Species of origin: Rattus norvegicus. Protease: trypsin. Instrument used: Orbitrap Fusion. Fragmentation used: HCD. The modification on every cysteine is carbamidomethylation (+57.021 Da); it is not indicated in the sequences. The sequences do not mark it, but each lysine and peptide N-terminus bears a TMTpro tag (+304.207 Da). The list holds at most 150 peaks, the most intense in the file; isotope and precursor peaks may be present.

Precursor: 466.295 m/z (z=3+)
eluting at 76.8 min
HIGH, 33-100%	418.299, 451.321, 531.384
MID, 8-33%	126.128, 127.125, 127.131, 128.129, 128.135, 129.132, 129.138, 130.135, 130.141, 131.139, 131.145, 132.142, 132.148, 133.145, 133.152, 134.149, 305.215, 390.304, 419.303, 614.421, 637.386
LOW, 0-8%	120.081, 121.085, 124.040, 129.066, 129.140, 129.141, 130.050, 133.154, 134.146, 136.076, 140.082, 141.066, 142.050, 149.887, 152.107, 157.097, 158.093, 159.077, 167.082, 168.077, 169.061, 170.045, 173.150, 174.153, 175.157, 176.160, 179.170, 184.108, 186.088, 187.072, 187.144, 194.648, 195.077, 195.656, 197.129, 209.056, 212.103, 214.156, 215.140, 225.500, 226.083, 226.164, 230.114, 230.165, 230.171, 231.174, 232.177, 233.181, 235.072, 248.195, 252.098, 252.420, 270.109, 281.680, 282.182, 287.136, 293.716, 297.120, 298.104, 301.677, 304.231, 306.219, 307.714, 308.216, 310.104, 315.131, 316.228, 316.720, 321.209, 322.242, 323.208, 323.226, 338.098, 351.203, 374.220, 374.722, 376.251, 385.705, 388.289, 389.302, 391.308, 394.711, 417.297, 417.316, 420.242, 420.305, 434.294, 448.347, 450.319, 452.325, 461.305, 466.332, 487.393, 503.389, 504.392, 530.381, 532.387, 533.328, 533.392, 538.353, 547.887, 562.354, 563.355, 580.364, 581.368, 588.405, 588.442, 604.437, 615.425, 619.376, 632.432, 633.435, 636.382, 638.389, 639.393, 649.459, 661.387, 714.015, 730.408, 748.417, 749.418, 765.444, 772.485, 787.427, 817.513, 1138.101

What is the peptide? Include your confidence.
IITQGEK - secure, 98%

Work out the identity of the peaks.
m/z 418.299: b1
m/z 451.321: y1
m/z 531.384: b2
m/z 390.304: a1
m/z 128.135: reporter
m/z 305.215: intact tag
m/z 126.128: reporter
m/z 131.139: reporter
m/z 131.145: reporter
m/z 129.138: reporter
m/z 127.131: reporter
m/z 128.129: reporter
m/z 133.145: reporter
m/z 637.386: y3
m/z 129.132: reporter
m/z 132.148: reporter
m/z 130.135: reporter
m/z 133.152: reporter
m/z 130.141: reporter
m/z 134.149: reporter
m/z 419.303: b1 isotope
m/z 614.421: b3-H2O
m/z 127.125: reporter
m/z 132.142: reporter
m/z 532.387: b2 isotope
m/z 632.432: b3
m/z 580.364: y2
m/z 452.325: y1 isotope
m/z 748.417: y4-NH3
m/z 638.389: y3 isotope
m/z 169.061: internal GE-H2O
m/z 159.077: internal GE-CO
m/z 187.072: internal GE
m/z 503.389: a2
m/z 281.680: y2-H2O++
m/z 562.354: y2-H2O
m/z 230.114: internal TQ
m/z 391.308: a1 isotope
m/z 615.425: b3-H2O isotope
m/z 374.220: y4-H2O++
m/z 306.219: intact tag isotope
m/z 212.103: internal TQ-H2O
m/z 197.129: internal IT-H2O
m/z 186.088: internal QG
m/z 226.164: y1++
m/z 633.435: b3 isotope
m/z 619.376: y3-H2O
m/z 297.120: internal QGE-H2O
m/z 581.368: y2 isotope
m/z 158.093: internal QG-CO
m/z 749.418: y4-NH3 isotope
m/z 287.136: internal TQG
m/z 765.444: y4
m/z 374.722: y4-H2O++ isotope
m/z 504.392: a2 isotope
m/z 420.305: b1 2nd isotope
m/z 817.513: b5
m/z 434.294: y1-NH3
m/z 282.182: y2-H2O++ isotope
m/z 134.146: reporter
m/z 215.140: internal IT
m/z 604.437: a3
m/z 187.144: internal IT-CO
m/z 563.355: y2-H2O isotope
m/z 315.131: internal QGE
m/z 129.141: reporter
m/z 129.140: reporter
m/z 533.392: b2 2nd isotope
m/z 639.393: y3 2nd isotope
m/z 133.154: reporter

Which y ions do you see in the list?
y1, y2, y3 and y4.

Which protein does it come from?
cAMP-dependent protein kinase type II-alpha regulatory subunit (Prkar2a, P12368), residues 285 to 291.